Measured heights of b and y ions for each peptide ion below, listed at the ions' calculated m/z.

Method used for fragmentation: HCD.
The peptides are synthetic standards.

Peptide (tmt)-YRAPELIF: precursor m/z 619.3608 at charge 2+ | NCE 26
166.086 ... 10 "y1"
279.170 ... 20 "y2"
423.737 ... 40 "b5²⁺"
480.279 ... 70 "b6²⁺"
536.821 ... 200 "b7²⁺"
620.372 ... 1000 "b3"
846.467 ... 20 "b5"
959.551 ... 50 "b6"
1072.635 ... 20 "b7"

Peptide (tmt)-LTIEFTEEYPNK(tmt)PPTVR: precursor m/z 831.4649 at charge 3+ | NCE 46
175.119 ... 560 "y1"
274.187 ... 110 "y2"
343.254 ... 780 "b1"
375.235 ... 30 "y3"
444.302 ... 1000 "b2"
463.803 ... 20 "y6²⁺"
472.288 ... 180 "y4"
520.824 ... 10 "y7²⁺"
557.386 ... 480 "b3"
569.341 ... 740 "y5"
650.882 ... 20 "y9²⁺"
686.429 ... 900 "b4"
833.497 ... 210 "b5"
926.598 ... 30 "y6"
934.545 ... 90 "b6"
962.527 ... 10 "b12²⁺"
1040.641 ... 30 "y7"
1063.587 ... 70 "b7"
1137.694 ... 120 "y8"
1192.630 ... 50 "b8"
1300.757 ... 30 "y9"
1429.800 ... 20 "y10"

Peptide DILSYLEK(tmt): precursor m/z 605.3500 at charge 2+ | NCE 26
229.118 ... 480 "b2"
342.202 ... 180 "b3"
376.276 ... 540 "y1"
429.234 ... 200 "b4"
505.318 ... 1000 "y2"
618.402 ... 920 "y3"
781.466 ... 510 "y4"
868.498 ... 770 "y5"
981.582 ... 140 "y6"

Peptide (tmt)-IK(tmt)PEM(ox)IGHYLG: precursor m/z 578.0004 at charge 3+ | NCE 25
189.123 ... 107 "y2"
350.760 ... 107 "b2²⁺"
352.187 ... 179 "y3"
463.807 ... 36 "b4²⁺"
489.246 ... 71 "y4"
537.325 ... 107 "b5²⁺"
593.867 ... 143 "b6²⁺"
622.378 ... 357 "b7²⁺"
690.907 ... 1000 "b8²⁺"
772.439 ... 107 "b9²⁺"

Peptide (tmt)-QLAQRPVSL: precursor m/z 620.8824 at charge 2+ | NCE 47
132.102 ... 90 "y1"
219.134 ... 160 "y2"
318.202 ... 30 "y3"
358.229 ... 1000 "b1"
413.758 ... 100 "b5²⁺"
415.255 ... 140 "y4"
462.285 ... 20 "b6²⁺"
471.313 ... 710 "b2"
511.819 ... 10 "b7²⁺"
542.350 ... 600 "b3"
555.335 ... 50 "b8²⁺"
571.356 ... 40 "y5"
670.409 ... 200 "b4"
699.415 ... 20 "y6"
770.452 ... 90 "y7"
883.536 ... 60 "y8"

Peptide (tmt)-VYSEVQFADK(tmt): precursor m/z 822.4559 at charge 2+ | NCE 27
329.239 ... 545 "b1"
376.276 ... 1000 "y1"
491.303 ... 182 "y2"
492.302 ... 273 "b2"
562.340 ... 182 "y3"
708.377 ... 273 "b4"
709.408 ... 273 "y4"
807.445 ... 273 "b5"
837.467 ... 273 "y5"
935.504 ... 182 "b6"
936.535 ... 182 "y6"
1152.610 ... 91 "y8"
1153.609 ... 182 "b8"
1268.636 ... 273 "b9"
1315.673 ... 273 "y9"

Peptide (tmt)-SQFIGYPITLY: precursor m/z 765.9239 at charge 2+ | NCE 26
182.081 ... 40 "y1"
295.165 ... 50 "y2"
396.213 ... 40 "y3"
592.329 ... 40 "b3"
606.350 ... 100 "y5"
705.413 ... 90 "b4"
762.435 ... 200 "b5"
925.498 ... 1000 "b6"
1022.551 ... 40 "b7"
1135.635 ... 210 "b8"
1236.683 ... 160 "b9"

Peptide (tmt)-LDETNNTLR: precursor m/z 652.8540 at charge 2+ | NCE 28
175.119 ... 846 "y1"
288.203 ... 154 "y2"
343.254 ... 461 "b1"
389.251 ... 38 "y3"
458.281 ... 1000 "b2"
503.294 ... 77 "y4"
587.324 ... 461 "b3"
617.337 ... 115 "y5"
688.371 ... 115 "b4"
718.384 ... 346 "y6"
847.427 ... 577 "y7"
916.457 ... 192 "b6"
962.454 ... 346 "y8"
1017.505 ... 231 "b7"
1130.589 ... 231 "b8"

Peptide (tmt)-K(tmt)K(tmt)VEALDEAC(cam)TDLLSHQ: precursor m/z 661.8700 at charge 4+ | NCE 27
147.076 ... 240 "y1"
284.135 ... 280 "y2"
371.167 ... 350 "y3"
391.604 ... 70 "b4³⁺"
407.209 ... 40 "y7²⁺"
415.283 ... 40 "b5³⁺"
452.978 ... 150 "b6³⁺"
484.251 ... 300 "y4"
487.224 ... 170 "y8²⁺"
491.320 ... 570 "b7³⁺"
522.743 ... 20 "y9²⁺"
534.334 ... 720 "b8³⁺"
558.013 ... 1000 "b9³⁺"
586.902 ... 30 "b4²⁺"
597.336 ... 220 "y5"
611.357 ... 640 "b10³⁺"
622.421 ... 30 "b5²⁺"
645.039 ... 220 "b11³⁺"
678.963 ... 100 "b6²⁺"
683.382 ... 980 "b12³⁺"
712.362 ... 360 "y6"
721.076 ... 300 "b13³⁺"
736.476 ... 150 "b7²⁺"
758.771 ... 110 "b14³⁺"
787.782 ... 90 "b15³⁺"
800.997 ... 260 "b8²⁺"
813.410 ... 430 "y7"
833.468 ... 40 "b16³⁺"
836.516 ... 360 "b9²⁺"
916.531 ... 100 "b10²⁺"
973.441 ... 240 "y8"
1024.569 ... 140 "b12²⁺"
1044.478 ... 70 "y9"
1081.111 ... 80 "b13²⁺"
1173.521 ... 40 "y10"